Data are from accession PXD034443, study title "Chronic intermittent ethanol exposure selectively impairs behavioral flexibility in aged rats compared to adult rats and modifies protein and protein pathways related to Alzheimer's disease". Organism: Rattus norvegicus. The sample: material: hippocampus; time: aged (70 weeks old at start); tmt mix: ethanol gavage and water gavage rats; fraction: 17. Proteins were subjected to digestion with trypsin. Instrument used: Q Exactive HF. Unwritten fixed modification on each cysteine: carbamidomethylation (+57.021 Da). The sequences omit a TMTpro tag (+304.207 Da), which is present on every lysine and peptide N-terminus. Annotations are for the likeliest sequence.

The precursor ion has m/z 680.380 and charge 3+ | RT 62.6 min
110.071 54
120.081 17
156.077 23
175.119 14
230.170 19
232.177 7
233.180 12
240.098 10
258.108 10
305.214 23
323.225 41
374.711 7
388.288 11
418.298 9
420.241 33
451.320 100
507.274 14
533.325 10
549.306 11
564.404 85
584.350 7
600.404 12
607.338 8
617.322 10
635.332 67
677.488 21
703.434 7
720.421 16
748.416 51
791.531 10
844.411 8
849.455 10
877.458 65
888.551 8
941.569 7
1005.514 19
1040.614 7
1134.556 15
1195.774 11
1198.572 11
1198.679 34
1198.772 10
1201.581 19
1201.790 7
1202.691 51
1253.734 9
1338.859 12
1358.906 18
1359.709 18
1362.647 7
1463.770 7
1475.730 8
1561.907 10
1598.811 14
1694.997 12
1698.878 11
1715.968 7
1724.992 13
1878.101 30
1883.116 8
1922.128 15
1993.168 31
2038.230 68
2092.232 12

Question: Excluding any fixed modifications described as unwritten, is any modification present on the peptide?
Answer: Yes (deamidation on N1).

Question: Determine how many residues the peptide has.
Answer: The peptide is 12 residues long.

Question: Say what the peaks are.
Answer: 451.320 -> y1, 564.404 -> y2, 677.488 -> y3, 791.531 -> y4, 420.241 -> b1, 507.274 -> b2, 635.332 -> b3, 748.416 -> b4, 877.458 -> b5, 1005.514 -> b6, 1134.556 -> b7, 1362.647 -> b9, 1475.730 -> b10, 888.551 -> y5-17, 617.322 -> b3-18, 607.338 -> a3, 720.421 -> a4, 305.214 -> tag ion

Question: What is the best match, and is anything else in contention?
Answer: N[+0.9840]SQLEQENNLLK
Assignment confidence: 0.99